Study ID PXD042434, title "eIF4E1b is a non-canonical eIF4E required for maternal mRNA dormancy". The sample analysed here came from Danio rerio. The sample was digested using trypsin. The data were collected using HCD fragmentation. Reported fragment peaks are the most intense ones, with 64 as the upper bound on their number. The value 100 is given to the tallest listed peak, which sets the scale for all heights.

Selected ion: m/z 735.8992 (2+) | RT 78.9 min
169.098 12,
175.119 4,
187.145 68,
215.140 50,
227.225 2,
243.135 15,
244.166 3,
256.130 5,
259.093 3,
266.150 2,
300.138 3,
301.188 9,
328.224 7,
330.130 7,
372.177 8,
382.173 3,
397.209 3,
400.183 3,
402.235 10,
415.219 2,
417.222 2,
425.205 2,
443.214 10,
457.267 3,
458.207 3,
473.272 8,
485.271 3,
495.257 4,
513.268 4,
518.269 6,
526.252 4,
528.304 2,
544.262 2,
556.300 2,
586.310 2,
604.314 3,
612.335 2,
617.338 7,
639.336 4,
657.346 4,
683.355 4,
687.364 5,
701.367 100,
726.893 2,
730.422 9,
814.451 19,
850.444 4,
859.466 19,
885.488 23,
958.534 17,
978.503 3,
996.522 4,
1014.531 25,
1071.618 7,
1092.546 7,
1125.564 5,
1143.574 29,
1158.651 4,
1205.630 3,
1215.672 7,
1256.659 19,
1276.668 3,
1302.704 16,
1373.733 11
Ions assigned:
- 169.10: b2
- 175.12: y1
- 256.13: b3
- 382.17: b5-H2O
- 400.18: b5
- 417.22: y4
- 485.27: a6
- 495.26: b6-H2O
- 513.27: b6
- 518.27: y5
- 612.34: b7
- 617.34: y6
- 726.89: precursor-H2O++
- 730.42: y7
- 859.47: y8
- 958.53: y9
- 1071.62: y10
- 1158.65: y11
- 1215.67: y12
- 1302.70: y13
- 1373.73: y14
Best candidate: PASGSLVELVTANGR [99%]
Mods: none
Chemical formula: C62H107N19O22
Calculated mass: 1469.7838 Da
Mass error: +0.0 ppm
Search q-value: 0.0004
Source protein: Dihydropteridine reductase (qdprb.2, A0A8M3B0J5)
Position in protein: 234-248
Order taken from the database: A12-G14
Probably mixed in: TIIEEAIPMATGPK, charge 2, m/z 735.90; its peaks: b2 215.14, y2 244.17, y3 301.19, b3 328.22, y4 402.24, b4 457.27, y5 473.27, b5 586.31, y6 604.31, b6 657.35, y7 701.37, y8 814.45, y9 885.49, y10 1014.53, y11 1143.57, y12 1256.66